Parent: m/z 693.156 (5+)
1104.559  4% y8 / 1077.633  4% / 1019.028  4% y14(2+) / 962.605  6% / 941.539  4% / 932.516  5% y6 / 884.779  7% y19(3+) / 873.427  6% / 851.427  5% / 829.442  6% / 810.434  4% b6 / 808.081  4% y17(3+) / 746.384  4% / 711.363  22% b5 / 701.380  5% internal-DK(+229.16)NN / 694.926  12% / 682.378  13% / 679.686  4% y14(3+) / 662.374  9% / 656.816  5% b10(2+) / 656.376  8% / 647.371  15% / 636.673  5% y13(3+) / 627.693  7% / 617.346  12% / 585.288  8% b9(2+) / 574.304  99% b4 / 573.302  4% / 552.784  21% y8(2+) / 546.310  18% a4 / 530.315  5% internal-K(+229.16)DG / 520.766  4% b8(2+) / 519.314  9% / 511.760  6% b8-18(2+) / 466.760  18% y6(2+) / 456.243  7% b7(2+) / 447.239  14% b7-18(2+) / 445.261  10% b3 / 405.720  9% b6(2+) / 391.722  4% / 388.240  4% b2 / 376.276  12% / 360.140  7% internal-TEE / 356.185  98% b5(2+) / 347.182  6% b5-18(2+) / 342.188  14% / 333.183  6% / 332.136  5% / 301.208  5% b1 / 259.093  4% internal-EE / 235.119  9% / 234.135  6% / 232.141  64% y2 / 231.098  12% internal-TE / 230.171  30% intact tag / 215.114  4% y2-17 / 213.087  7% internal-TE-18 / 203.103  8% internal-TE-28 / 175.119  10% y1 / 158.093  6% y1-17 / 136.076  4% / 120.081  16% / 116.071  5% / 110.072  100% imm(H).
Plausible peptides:
- (+229.16)-ASGEHVTEEE(+14.02)IESLMK(+229.16)DGDK(+229.16)NNDGR - 75%
- (+229.16)-ASGEHVTEE(+14.02)EIESLMK(+229.16)DGDK(+229.16)NNDGR - 10%
- none of these - 15%
Protein match: Troponin C, skeletal muscle (Tnnc2, P20801)
Residues: 122-146
Taxon: Mus musculus

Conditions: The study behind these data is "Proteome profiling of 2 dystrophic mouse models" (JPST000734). The sample was sourced from Mus musculus. Conditions of this sample: strain: C57BL/6 background; material: tibialis anterior muscle; health: mixed: healthy and Duchenne muscular dystrophy models; multiplexed genotypes: wild type, mdx, mdx52 (3 mice each); fraction: IEF fraction 43. The peptides come from proteins digested with trypsin. Note that the data were acquired on Q Exactive with HCD fragmentation.